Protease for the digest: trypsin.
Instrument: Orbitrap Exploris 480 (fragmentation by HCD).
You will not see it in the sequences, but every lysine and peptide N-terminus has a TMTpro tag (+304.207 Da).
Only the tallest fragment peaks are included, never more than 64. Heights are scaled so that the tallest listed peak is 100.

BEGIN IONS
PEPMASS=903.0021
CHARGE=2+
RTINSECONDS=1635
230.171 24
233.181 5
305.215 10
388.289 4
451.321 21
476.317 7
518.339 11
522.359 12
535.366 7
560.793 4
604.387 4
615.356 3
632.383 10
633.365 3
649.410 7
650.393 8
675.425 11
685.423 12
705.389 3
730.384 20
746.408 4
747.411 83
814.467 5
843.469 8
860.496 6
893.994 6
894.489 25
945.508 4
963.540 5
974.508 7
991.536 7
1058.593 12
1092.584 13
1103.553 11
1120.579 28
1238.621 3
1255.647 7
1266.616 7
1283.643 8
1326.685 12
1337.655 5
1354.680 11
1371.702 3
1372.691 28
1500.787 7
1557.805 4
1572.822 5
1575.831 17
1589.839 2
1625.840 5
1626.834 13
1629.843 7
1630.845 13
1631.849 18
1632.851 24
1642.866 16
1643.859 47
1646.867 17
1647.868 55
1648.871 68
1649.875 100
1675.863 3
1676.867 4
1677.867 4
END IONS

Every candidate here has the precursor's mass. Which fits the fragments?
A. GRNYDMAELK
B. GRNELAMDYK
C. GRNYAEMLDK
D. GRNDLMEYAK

Answer: D (GRNDLMEYAK).

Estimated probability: 0.99
Fragment annotation: 305.215 -> cleaved tag | 451.321 -> y1 | 518.339 -> b2 | 522.359 -> y2 | 560.793 -> b7²⁺ | 604.387 -> a3 | 615.356 -> b3-NH3 | 632.383 -> b3 | 685.423 -> y3 | 730.384 -> b4-NH3 | 747.411 -> b4 | 814.467 -> y4 | 843.469 -> b5-NH3 | 860.496 -> b5 | 893.994 -> parent-H2O²⁺ | 894.489 -> parent-NH3²⁺ | 945.508 -> y5 | 963.540 -> a6 | 974.508 -> b6-NH3 | 991.536 -> b6 | 1058.593 -> y6 | 1092.584 -> a7 | 1103.553 -> b7-NH3 | 1120.579 -> b7 | 1255.647 -> a8 | 1266.616 -> b8-NH3 | 1283.643 -> b8 | 1326.685 -> a9 | 1337.655 -> b9-NH3 | 1354.680 -> b9